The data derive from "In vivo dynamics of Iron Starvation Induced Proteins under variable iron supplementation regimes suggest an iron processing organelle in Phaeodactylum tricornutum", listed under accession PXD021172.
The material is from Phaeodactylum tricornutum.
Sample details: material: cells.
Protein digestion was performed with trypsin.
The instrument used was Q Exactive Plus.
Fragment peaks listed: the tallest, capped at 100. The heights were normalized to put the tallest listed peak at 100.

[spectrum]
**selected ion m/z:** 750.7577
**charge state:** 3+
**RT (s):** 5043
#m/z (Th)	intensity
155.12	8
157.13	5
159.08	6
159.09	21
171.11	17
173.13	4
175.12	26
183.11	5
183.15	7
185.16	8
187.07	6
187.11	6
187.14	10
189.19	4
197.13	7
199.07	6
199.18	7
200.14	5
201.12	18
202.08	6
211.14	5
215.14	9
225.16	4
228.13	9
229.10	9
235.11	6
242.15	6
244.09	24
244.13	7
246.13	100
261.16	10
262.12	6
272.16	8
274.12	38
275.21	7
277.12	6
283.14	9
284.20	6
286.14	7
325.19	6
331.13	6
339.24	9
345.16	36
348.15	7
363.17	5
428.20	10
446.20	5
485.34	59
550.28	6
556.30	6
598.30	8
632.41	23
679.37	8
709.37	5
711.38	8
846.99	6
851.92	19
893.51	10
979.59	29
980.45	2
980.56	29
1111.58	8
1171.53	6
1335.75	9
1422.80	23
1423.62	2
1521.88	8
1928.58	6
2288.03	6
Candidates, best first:
1) C(+57.02)LATIGIVSNELSFLFPLKK (0.99)
Elemental formula: C105H172N24O28S
Precursor mass error: +0.8 ppm
Backbone bonds with an ion: 10 of 19
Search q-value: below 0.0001
Taxon: Phaeodactylum tricornutum
Observed mass: 2249.251 Da
Stretches of unproven order: C1-L2, I5-I7, N10-L12, S13-L15, P17-L18
Ions assigned:
* 171.11 = int IG
* 173.13 = int LS-CO
* 183.11 = int LS-H2O
* 183.15 = int PL-CO
* 187.11 = int VS
* 187.14 = int TI-CO
* 197.13 = int TI-H2O
* 201.12 = int LS
* 202.08 = int SN
* 211.14 = int PL
* 215.14 = int TI
* 235.11 = int SF
* 244.09 = int NE
* 246.13 = a2
* 261.16 = int FL
* 274.12 = b2
* 275.21 = y2
* 284.20 = int IGI
* 331.13 = int SNE
* 339.24 = int PLK
* 345.16 = b3
* 428.20 = b4-H2O
* 446.20 = b4
* 485.34 = y4
* 598.30 = b6-H2O
* 632.41 = y5
* 711.38 = b7-H2O
* 979.59 = y8
* 980.56 = y18-NH3++
* 1335.75 = y11
* 1422.80 = y12
* 1521.88 = y13